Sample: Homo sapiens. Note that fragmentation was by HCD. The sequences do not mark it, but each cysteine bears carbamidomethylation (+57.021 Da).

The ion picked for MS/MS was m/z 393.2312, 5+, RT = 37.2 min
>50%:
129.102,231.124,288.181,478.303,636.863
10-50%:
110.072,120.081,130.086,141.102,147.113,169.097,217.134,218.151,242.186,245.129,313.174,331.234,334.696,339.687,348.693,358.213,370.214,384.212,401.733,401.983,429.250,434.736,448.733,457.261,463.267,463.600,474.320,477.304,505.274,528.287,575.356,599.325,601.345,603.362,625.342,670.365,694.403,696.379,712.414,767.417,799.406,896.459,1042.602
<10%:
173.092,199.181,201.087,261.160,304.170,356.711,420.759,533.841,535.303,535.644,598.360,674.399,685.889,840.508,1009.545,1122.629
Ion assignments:
y1 +K 147.113
y2 +A 218.151
y3 +L 331.234
y4 +F 478.303
y5 +P 575.356
y5 2+ 288.181
y6 +H 712.414
y6 2+ 356.711
y7 +K 840.508
y7 2+ 420.759
y8 2+ +L 477.304
y9 2+ +L 533.841
y10 2+ +E 598.360
b2 +PA 169.097
b6 625.342
b6 2+ 313.174
b7 +A 696.379
b7 2+ 348.693
b8 +A 767.417
b8 2+ 384.212
b9 +E 896.459
b9 2+ 448.733
b10 +L 1009.545
b10 2+ 505.274
b11 +L 1122.629
b13 3+ +KH 463.267
y1-H2O 129.102
y1-NH3 130.086
b6-H2O 2+ 304.170
b7-H2O 2+ 339.687
a2 141.102
internal-AT 173.092
internal-AE 201.087
internal-PF-CO 217.134
internal-LK 242.186
internal-PF 245.129
internal-FL 261.160
internal-PFL 358.213
internal-PFLA 429.250
imm H 110.072
imm F 120.081
b13 3+ isotope 463.600
Putative peptide: PAQRATAAELLKHPFLAK
Reliability: confident, 99%
Runners-up: none
Modified residues: none
Elemental formula: C90H148N26O23
Calculated mass: 1961.1211 Da
Share of listed intensity explained: 69%
Backbone bonds with an ion: 13 of 17
Protein's organism: Homo sapiens
Observed mass: 1961.120 Da
Stretches of unproven order: P1-A2, Q3-T6